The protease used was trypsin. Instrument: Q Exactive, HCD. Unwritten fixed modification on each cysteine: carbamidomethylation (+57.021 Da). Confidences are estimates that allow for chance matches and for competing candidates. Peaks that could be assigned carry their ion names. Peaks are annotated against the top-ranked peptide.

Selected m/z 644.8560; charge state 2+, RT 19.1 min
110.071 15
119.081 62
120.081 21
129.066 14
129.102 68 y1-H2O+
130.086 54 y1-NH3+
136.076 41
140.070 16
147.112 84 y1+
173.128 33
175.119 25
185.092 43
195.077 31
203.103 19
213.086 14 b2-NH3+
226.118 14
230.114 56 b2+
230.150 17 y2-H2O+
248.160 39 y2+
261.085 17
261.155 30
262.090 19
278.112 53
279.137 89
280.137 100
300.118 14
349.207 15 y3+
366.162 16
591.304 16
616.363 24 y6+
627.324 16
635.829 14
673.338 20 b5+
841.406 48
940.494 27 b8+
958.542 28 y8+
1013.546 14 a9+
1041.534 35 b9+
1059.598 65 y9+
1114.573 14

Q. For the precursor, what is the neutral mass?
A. The neutral mass is 1287.697 Da, from (m/z − 1.00728) × 2.

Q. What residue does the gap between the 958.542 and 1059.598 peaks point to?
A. With a residue mass of 101.048, threonine (T) matches the gap of 101.056.

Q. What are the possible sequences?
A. TQTWRPGITTK
ID confidence: 99%
Lower-ranked matches: -

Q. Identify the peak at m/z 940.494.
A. You are looking at b8+ at m/z 940.494, which corresponds to the first 8 residues (TQTWRPGI), charge 1+.

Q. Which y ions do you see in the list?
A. y1, y2, y3, y6, y8 and y9.